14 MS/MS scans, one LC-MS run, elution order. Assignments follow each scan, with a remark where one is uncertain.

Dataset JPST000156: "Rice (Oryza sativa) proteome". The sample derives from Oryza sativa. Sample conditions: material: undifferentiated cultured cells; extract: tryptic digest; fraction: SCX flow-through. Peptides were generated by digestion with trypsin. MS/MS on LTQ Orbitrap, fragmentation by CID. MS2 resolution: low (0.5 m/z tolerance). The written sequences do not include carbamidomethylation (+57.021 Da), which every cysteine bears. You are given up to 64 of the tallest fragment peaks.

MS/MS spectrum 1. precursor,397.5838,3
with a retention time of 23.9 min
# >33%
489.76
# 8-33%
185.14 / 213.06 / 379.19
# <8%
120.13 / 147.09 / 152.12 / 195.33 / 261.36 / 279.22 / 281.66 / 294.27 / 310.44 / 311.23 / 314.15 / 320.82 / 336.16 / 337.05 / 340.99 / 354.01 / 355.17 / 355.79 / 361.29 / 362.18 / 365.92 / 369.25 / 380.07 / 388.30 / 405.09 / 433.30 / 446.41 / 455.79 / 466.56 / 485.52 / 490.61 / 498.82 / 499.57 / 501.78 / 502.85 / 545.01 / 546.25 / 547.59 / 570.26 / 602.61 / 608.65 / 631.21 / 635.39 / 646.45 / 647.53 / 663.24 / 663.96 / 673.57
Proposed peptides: unknown

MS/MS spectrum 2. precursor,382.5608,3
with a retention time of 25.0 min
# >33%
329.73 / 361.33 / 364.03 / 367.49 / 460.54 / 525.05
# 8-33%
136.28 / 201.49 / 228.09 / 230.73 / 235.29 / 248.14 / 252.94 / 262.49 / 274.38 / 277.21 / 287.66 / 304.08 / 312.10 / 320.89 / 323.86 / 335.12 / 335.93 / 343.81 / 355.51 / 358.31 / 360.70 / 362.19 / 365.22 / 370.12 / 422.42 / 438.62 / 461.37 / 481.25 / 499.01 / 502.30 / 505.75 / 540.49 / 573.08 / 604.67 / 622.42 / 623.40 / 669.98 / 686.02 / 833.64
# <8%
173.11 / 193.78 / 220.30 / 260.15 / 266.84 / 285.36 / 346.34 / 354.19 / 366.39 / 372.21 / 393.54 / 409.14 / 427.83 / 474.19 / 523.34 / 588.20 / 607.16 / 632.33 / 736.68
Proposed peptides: none found

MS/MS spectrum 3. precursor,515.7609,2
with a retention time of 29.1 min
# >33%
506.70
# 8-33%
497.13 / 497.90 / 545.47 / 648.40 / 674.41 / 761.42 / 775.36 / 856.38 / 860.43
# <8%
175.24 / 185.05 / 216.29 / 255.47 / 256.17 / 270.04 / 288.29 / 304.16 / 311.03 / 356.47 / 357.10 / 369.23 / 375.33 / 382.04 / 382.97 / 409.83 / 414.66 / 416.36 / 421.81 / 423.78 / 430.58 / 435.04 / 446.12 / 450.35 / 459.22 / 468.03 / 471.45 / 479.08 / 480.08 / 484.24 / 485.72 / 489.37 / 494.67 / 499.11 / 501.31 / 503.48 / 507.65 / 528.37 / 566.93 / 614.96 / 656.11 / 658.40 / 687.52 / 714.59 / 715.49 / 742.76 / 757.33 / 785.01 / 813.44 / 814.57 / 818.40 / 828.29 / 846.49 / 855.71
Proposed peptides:
1. (+42.01)-AAATEEQLR: 0.98
Annotation: {"y(1)": 175.24, "b(3)": 256.17, "y(2)": 288.29, "b(4)": 357.10, "y(3)": 416.36, "precursor-H2O 2+": 506.70, "y(4)": 545.47, "y(5)": 674.41, "y(6)-H2O": 757.33, "y(6)": 775.36, "y(7)": 846.49, "b(8)": 856.38}

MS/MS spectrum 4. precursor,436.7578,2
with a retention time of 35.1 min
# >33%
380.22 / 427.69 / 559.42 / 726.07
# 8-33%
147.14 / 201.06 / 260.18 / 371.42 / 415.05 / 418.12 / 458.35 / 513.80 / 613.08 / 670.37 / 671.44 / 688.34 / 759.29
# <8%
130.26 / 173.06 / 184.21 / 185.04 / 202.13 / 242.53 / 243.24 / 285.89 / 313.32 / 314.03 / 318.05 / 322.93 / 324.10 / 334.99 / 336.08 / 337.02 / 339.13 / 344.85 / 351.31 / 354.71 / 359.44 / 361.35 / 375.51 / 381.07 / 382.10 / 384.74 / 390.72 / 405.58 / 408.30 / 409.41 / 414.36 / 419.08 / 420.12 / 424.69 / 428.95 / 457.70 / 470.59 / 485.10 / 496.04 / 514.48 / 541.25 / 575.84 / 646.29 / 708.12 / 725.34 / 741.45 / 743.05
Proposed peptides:
1. (+42.01)-AAETVVLK: 0.98
Annotation: {"y(1)": 147.14, "b(2)": 185.04, "y(2)": 260.18, "b(3)": 314.03, "y(3)": 359.44, "y(7)-H2O 2+": 371.42, "y(7) 2+": 380.22, "b(4)": 415.05, "precursor-H2O 2+": 427.69, "y(4)": 458.35, "b(5)-H2O": 496.04, "y(5)": 559.42, "b(6)": 613.08, "y(6)-H2O": 670.37, "y(6)": 688.34, "b(7)": 726.07, "y(7)-H2O": 741.45, "y(7)": 759.29}

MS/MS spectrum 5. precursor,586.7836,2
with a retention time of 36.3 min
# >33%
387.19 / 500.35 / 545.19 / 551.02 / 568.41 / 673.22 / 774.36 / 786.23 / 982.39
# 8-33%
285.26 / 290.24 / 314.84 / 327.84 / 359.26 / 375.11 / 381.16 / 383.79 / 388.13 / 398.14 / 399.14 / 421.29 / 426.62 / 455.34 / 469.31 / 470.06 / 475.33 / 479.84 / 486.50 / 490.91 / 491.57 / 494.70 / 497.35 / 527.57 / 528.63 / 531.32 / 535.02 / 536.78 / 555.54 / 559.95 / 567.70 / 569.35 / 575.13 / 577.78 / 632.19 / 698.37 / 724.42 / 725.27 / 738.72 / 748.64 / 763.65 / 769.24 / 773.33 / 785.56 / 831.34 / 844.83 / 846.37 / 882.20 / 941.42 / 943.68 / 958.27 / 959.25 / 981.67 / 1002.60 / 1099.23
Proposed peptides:
1. IVNCGELPVDG: 0.80
Annotation: {"y(3)": 290.24, "y(4)": 387.19, "y(4) 13C": 388.13, "b(4)-H2O": 469.31, "b(4)-NH3": 470.06, "y(5)": 500.35, "precursor-H2O 2+": 577.78, "b(6)": 673.22, "b(7)-NH3": 769.24, "b(7)": 786.23, "y(8)": 846.37, "b(9)": 982.39}

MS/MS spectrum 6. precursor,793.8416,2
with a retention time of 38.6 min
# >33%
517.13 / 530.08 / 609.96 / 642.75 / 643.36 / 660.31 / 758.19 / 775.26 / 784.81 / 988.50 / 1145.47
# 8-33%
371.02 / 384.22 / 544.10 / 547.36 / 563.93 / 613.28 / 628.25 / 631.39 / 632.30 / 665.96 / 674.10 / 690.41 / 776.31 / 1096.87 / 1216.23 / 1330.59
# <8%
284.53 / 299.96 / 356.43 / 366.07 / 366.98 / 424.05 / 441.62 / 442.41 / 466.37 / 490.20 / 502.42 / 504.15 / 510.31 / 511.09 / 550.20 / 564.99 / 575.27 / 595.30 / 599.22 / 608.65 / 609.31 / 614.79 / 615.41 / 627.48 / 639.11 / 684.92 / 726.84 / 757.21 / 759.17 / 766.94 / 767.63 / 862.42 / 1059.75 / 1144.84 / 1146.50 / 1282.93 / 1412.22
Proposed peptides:
1. (+42.01)-ADAAAPGEDDAAWER: 0.30
Annotation: {"b(3)": 299.96, "b(4)": 371.02, "b(5)-H2O": 424.05, "y(3)": 490.20, "a(6)": 511.09, "y(4)-NH3": 544.10, "y(5)-NH3": 615.41, "precursor-H2O 2+": 784.81, "y(7)": 862.42, "y(10)": 1145.47, "y(10) 13C": 1146.50, "y(11)": 1216.23}

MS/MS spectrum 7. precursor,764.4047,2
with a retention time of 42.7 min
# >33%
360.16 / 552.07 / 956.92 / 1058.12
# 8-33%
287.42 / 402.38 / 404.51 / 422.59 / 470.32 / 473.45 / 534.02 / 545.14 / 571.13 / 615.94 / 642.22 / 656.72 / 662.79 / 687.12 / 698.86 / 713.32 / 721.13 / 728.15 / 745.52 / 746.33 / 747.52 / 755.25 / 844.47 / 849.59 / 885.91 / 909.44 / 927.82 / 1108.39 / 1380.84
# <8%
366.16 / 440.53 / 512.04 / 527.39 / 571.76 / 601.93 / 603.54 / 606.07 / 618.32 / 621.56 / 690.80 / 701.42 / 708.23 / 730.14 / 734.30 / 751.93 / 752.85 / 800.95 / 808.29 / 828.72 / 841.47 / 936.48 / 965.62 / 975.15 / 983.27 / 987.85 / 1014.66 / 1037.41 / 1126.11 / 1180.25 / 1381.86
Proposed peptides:
1. (+42.01)-ASSDAAAAQAATPLLK: 0.98
Annotation: {"y(4)": 470.32, "b(6)": 545.14, "y(5)": 571.13, "b(7)": 615.94, "y(6)": 642.22, "b(8)": 687.12, "y(15)-H2O 2+": 698.86, "y(7)": 713.32, "precursor-H2O 2+": 755.25, "y(8)": 841.47, "y(10)": 983.27, "y(11)-NH3": 1037.41, "b(12)": 1058.12, "y(12)-NH3": 1108.39}

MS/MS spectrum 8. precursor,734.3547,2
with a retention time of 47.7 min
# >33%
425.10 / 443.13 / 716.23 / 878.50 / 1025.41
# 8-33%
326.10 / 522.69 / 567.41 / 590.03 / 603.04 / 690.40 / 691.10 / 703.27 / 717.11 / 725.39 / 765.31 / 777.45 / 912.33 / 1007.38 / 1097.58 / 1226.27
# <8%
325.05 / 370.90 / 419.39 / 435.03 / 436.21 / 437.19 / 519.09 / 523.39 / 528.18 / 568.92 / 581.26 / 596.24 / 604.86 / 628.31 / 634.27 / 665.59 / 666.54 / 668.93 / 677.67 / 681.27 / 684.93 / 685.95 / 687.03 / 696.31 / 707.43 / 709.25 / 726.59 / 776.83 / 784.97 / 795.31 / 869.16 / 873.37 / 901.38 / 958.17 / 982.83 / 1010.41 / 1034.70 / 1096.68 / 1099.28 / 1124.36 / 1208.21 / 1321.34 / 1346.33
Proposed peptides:
1. (+42.01)-AETVFTPSLEGM(+15.99)K: 0.80
Annotation: {"b(3)-H2O": 326.10, "b(4)-H2O": 425.10, "b(4)": 443.13, "b(5)": 590.03, "b(6)": 691.10, "precursor-H2O 2+": 725.39, "y(7)": 777.45, "y(8)": 878.50, "y(9)-H2O": 1007.38, "y(9)": 1025.41, "y(10)": 1124.36, "b(12)": 1321.34}

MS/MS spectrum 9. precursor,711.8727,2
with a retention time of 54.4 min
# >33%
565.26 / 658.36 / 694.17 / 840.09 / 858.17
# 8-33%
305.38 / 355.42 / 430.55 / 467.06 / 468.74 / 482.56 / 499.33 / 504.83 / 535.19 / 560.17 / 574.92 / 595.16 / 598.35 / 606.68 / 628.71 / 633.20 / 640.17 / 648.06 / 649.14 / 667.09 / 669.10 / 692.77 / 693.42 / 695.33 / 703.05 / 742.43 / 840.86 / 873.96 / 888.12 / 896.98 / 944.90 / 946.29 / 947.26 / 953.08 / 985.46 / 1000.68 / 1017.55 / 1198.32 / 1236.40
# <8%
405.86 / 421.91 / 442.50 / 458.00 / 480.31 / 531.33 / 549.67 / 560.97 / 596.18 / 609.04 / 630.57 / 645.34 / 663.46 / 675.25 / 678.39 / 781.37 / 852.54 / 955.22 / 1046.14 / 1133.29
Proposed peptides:
1. EYLEPLLSTSTVA: 0.30
Annotation: {"b(4)": 535.19, "y(6)": 565.26, "y(7)": 678.39, "precursor-H2O 2+": 703.05, "b(7)": 858.17, "y(10)": 1017.55}

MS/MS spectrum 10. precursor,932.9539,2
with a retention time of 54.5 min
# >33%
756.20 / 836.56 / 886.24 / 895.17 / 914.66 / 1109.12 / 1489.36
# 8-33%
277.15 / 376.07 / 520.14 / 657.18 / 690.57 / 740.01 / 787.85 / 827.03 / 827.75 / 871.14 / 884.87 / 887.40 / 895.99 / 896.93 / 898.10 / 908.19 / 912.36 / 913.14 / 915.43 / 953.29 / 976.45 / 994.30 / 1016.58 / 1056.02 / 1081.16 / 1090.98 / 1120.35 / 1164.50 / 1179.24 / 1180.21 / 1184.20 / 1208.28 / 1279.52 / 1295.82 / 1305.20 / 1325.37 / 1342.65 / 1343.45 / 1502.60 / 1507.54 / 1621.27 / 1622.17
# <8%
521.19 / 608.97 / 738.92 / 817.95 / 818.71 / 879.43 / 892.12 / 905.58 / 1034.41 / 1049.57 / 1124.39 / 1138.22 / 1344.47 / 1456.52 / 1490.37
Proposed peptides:
1. YLVPALVDPDTSACSTVG: 0.99
Annotation: {"b(2)": 277.15, "b(3)": 376.07, "b(6)": 657.18, "b(7)": 756.20, "b(8)": 871.14, "y(9)": 896.93, "y(9) 13C": 898.10, "y(10)": 994.30, "y(11)": 1109.12, "b(11)": 1184.20, "y(12)": 1208.28, "b(13)": 1342.65, "y(15)": 1489.36, "y(15) 13C": 1490.37, "b(14)": 1502.60}

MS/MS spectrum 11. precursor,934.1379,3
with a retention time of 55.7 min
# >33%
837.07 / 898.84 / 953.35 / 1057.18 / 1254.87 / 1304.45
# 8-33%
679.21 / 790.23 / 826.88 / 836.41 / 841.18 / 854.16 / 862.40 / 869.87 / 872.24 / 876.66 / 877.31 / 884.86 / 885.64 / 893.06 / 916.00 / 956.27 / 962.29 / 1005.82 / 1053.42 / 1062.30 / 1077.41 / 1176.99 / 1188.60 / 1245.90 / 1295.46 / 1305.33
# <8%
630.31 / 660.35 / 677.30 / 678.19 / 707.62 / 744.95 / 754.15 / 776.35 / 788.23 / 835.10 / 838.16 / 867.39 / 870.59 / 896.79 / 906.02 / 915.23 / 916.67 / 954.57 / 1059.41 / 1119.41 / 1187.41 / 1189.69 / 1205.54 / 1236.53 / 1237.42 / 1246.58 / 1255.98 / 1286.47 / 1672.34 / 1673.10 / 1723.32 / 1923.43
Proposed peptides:
1. TAQQIQTNATPEQQLASLSLNDGVVSS: 0.90
Annotation: {"y(7)": 677.30, "y(8)": 790.23, "b(15) 2+": 826.88, "b(16) 2+": 862.40, "b(8)-H2O": 867.39, "y(9)": 877.31, "b(17)-H2O 2+": 896.79, "b(17) 2+": 906.02, "b(18)-H2O 2+": 953.35, "b(9)": 956.27, "b(18) 2+": 962.29, "b(19) 2+": 1005.82, "b(20)-H2O 2+": 1053.42, "b(10)": 1057.18, "y(11)-H2O": 1059.41, "b(20) 2+": 1062.30, "y(11)": 1077.41, "b(21) 2+": 1119.41, "b(22) 2+": 1176.99, "b(23) 2+": 1205.54, "b(24)-H2O 2+": 1245.90, "b(24) 2+": 1254.87, "b(25)-H2O 2+": 1295.46, "b(25) 2+": 1304.45}

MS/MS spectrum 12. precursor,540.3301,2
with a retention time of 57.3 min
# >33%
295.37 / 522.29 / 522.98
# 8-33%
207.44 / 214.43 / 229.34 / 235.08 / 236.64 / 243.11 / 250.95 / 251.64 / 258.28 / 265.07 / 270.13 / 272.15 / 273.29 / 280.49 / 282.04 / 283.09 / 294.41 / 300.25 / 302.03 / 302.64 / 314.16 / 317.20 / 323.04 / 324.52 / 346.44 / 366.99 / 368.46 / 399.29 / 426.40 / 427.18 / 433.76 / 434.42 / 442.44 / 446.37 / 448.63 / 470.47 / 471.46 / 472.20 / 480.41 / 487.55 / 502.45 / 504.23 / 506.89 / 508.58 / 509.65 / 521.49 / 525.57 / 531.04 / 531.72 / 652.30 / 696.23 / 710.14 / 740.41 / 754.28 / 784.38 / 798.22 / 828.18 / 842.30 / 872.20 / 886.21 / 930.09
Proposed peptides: not identified

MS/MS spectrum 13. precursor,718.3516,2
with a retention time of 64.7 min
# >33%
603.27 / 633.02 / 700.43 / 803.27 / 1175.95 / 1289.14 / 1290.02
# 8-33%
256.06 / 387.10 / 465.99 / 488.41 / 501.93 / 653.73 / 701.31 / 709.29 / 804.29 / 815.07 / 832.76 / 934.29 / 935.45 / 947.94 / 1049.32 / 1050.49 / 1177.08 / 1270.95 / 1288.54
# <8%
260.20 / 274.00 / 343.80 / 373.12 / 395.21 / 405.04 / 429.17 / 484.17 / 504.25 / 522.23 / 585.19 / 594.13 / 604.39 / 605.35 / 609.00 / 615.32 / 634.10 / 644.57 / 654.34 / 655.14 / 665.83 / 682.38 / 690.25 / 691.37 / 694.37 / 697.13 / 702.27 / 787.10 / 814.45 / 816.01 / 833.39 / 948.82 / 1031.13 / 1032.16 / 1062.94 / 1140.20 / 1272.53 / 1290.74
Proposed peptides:
1. (+42.01)-SSGLDMSLDDLIK: 0.99
Annotation: {"b(3)-H2O": 256.06, "y(2)": 260.20, "b(3)": 274.00, "y(3)": 373.12, "b(4)": 387.10, "b(5)-H2O": 484.17, "y(4)": 488.41, "b(5)": 501.93, "y(5)-H2O": 585.19, "y(5)": 603.27, "y(5) 13C": 604.39, "b(6)": 633.02, "b(6) 13C": 634.10, "y(12) 2+": 653.73, "precursor-H2O 2+": 709.29, "y(7)": 803.27, "y(7) 13C": 804.29, "b(8)-H2O": 815.07, "b(8)-H2O 13C": 816.01, "y(8)": 934.29, "y(9)": 1049.32, "y(9) 13C": 1050.49, "y(12)-H2O": 1288.54, "b(12)": 1289.14, "b(12) 13C": 1290.02}

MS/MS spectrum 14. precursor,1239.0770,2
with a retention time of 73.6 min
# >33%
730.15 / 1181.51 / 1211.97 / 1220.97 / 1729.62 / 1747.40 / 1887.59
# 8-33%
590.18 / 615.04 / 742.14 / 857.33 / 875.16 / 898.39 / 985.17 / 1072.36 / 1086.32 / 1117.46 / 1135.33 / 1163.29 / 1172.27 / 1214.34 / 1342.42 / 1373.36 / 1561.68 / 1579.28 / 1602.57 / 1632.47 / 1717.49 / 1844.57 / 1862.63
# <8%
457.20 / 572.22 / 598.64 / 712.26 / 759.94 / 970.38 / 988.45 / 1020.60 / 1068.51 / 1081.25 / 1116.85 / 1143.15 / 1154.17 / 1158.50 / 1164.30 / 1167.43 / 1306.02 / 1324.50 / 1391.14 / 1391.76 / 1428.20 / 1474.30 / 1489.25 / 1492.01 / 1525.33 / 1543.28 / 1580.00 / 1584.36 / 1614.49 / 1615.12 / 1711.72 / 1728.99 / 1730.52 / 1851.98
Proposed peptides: no confident match